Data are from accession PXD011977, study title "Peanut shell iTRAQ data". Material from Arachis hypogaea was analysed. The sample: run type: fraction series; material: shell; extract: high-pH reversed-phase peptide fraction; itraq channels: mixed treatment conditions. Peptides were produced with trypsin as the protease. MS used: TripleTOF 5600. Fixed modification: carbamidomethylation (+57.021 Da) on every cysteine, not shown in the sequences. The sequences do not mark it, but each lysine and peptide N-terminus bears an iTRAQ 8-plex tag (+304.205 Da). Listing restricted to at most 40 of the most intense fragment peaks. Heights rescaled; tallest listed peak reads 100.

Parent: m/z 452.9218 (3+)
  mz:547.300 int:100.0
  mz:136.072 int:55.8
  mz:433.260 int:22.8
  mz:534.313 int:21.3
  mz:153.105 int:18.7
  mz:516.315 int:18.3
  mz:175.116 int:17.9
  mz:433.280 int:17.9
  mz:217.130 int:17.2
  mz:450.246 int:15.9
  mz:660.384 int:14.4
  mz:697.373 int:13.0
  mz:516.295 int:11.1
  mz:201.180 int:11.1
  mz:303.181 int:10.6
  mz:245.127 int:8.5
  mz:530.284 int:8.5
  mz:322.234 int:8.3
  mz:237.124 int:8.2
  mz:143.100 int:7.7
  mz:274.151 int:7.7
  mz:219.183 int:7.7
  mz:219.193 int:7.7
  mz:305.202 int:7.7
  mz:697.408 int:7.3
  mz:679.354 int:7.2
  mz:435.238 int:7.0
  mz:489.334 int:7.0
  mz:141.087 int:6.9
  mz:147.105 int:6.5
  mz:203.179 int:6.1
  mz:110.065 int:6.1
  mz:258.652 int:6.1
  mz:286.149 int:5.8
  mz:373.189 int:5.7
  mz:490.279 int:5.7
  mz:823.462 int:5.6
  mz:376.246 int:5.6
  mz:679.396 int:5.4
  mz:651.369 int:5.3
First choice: QTYIPFQR
Estimated confidence: 0.99
Molecular formula: C56[13C]7H97N16[15N]O16
Explained intensity: 46%
Bonds covered: 6 of 7
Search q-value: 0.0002
Source protein: ATP-dependent 6-phosphofructokinase (PFK, A0A445BU22)
Location: 418-425
Precursor neutral mass: 1355.744 Da
Order taken from the database: Q1-T2
Assignments:
  175.116 y1
  245.127 internal PF
  274.151 y4(2+)
  286.149 y2-17
  303.181 y2
  373.189 internal PFQ
  450.246 y3
  516.315 b2-18
  534.313 b2
  547.300 y4
  660.384 y5
  697.373 b3
  823.462 y6